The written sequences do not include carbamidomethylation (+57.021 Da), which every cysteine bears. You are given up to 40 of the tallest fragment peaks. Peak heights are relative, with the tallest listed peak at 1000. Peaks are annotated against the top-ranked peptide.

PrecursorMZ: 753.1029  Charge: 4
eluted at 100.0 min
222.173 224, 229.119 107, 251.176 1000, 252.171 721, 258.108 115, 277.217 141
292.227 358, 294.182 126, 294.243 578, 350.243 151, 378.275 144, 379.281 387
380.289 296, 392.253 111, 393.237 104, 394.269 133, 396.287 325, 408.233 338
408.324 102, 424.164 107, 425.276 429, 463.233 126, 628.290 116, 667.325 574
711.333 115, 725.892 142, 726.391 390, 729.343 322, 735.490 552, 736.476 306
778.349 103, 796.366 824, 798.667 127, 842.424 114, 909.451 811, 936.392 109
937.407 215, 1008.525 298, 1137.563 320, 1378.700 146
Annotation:
| m/z | ion |
|---|---|
| 463.233 | y4 |
| 667.325 | y6 |
| 796.366 | y7 |
| 909.451 | y8 |
| 1008.525 | y9 |
| 1137.563 | y10 |
| 1378.700 | y12 |
| 229.119 | b2 |
| 628.290 | b6 |
| 729.343 | b7 |
| 842.424 | b8 |
| 778.349 | y7-H2O |
| 711.333 | b7-H2O |
Possible identities:
1. LDLN[+0.9840]GNTLGEEGCEQLQEVLEGFNMAK: 70%
2. LDLNGN[+0.9840]TLGEEGCEQLQEVLEGFNMAK: 15%
Localization is not certain.
Protein: Ran GTPase-activating protein 1 (RANGAP1, P46060); Location: 326-352; Organism: Homo sapiens

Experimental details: The analysed material came from Homo sapiens. Sample conditions: strain: U2OS; treatment: hydroxyurea; time: 2 h; extract: His10-SUMO-2 conjugate purification (denaturing). The protease here was trypsin. Fragmentation was done with HCD.